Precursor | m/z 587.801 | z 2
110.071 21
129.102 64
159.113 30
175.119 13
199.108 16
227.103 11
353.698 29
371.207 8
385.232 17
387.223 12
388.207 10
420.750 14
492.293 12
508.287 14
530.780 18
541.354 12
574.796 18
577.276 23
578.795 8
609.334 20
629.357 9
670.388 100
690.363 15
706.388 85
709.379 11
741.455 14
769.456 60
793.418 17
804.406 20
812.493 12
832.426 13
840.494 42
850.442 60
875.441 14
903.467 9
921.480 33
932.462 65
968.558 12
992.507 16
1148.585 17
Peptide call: GGKGANLAEMAR
Confidence in the match: firm
Alternative assignments: none close
Formula: C47H83N17O16S
Matched intensity: 18%
Bonds covered: 7 of 11
Protein: Pyruvate, phosphate dikinase (Amuc_1974, B2UNS1)
Organism: Akkermansia muciniphila
Measured neutral mass: 1173.587 Da
Specificity: one end was not made by the enzyme
Order not fixed by the main ion series: A8-A11
Annotation: y1 (175.119), y5 (577.276), y6 (690.363), y7 (804.406), y8 (875.441), y9 (932.462), y10++ (530.780), b5 (371.207), precursor-H2O++ (578.795)

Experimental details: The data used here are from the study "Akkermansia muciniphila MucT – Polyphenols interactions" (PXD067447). In terms of species, the sample is from Akkermansia muciniphila ATCC BAA-835. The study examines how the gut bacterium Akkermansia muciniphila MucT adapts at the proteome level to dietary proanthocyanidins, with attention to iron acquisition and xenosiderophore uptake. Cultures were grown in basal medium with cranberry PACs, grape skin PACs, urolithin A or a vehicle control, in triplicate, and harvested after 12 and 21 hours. Sample conditions: strain: MucT (ATCC BAA-835); material: cells; medium: basal medium; treatment: vehicle control; time: 21 h. The peptides come from proteins digested with trypsin. Instrument: Orbitrap Exploris 480; fragmentation: HCD.